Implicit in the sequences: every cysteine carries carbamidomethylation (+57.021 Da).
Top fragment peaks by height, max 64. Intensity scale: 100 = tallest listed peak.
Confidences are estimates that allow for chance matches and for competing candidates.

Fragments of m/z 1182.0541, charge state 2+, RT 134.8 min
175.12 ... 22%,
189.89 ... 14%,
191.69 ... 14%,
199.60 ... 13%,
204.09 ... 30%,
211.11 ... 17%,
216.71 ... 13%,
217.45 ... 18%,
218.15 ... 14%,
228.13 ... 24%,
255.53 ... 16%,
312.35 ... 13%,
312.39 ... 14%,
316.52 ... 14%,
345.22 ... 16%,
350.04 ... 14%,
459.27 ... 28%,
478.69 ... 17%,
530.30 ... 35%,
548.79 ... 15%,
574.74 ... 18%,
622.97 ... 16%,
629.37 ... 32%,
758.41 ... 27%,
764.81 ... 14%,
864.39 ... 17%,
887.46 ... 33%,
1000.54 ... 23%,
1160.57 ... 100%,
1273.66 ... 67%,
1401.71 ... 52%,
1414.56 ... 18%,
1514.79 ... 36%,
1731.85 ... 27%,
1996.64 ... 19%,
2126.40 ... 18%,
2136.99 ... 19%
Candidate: VQSDSDGCLQLCLEEVANGLR 0.99
Molecular formula: C95H159N29O37S2
Theoretical neutral mass: 2362.0893 Da
Intensity explained: 60%
Bond coverage: 14 of 20
Residues whose order the peaks leave open: V1-Q2, S3-D6, G7-C8, G19-L20
Explained peaks: [(175.12, "y1"), (211.11, "b2-NH3"), (228.13, "b2"), (345.22, "y3"), (459.27, "y4"), (530.30, "y5"), (629.37, "y6"), (758.41, "y7"), (887.46, "y8"), (1000.54, "y9"), (1160.57, "y10"), (1273.66, "y11"), (1401.71, "y12"), (1514.79, "y13"), (1731.85, "y15")]

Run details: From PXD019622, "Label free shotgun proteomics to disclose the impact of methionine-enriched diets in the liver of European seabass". The sample was prepared from Dicentrarchus labrax. Recorded for this sample: material: liver; time: 85 days of feeding. The protein sample was treated with trypsin for digestion. The instrument in this experiment was Q Exactive.